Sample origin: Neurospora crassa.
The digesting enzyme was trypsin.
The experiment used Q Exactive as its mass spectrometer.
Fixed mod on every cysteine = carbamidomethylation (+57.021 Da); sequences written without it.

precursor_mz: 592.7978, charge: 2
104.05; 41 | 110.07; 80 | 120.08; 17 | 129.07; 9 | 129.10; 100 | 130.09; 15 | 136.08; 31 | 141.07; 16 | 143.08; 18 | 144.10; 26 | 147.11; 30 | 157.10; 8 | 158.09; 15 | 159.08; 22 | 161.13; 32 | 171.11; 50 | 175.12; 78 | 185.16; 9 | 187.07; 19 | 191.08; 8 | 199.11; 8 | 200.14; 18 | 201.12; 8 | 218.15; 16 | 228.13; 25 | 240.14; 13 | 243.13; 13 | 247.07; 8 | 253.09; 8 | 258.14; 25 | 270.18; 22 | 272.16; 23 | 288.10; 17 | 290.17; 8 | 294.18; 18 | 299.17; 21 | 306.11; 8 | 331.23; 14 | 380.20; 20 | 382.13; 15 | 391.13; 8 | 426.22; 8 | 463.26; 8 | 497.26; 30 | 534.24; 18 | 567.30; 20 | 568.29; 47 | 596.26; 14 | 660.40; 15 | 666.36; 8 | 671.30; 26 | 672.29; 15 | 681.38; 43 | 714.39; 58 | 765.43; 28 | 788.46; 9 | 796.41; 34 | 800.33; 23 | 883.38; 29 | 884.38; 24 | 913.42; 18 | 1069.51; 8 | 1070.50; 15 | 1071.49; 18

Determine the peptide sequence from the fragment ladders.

The 2+ precursor at m/z 592.7978 corresponds to a neutral mass of 1183.581 Da.

y series, C-terminal residue first, counted from water plus a proton (19.018):
y1 175.12: +156.10 = R
y3 426.22: +251.10 = maybe H + N; order not shown
y4 497.26: +71.04 = A
y5 568.29: +71.03 = A
y6 681.38: +113.09 = L/I
y7 796.41: +115.03 = D
y ion 1071.49: +275.08 = maybe M(+15.99) + Q; order not shown
Remaining mass between the last y ion and MH+: 113.10 = L/I

b series, reading in from the N-terminus, initial value a proton (1.007):
b2 171.11: +170.10 = maybe A + V, or G + L/I; order not shown
b3 258.14: +87.03 = S

Between the cleavages of b 171.11 and y 1071.49, by the precursor mass: 57.00 = G
Between the cleavages of b 258.14 and y 796.41, by the precursor mass: 131.05 = M

So far the sequence reads LGSMDLAA{251.10}R, with masses in place of the unread parts. L = Leu or Ile.

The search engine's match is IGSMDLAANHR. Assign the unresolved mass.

NH accounts for the 251.10 gap (calc. 251.102).
The whole peptide comes to 1183.577 Da, against 1183.581 measured.

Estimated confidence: very high, 99%
Peak identities:
ion	m/z
imm. H	110.07
y1	175.12
b2	171.11
y5	568.29
y6	681.38
imm. M	104.05
y7	796.41
y4	497.26
b3	258.14
y10	1071.49
y1-17	158.09
b3-18	240.14
y3	426.22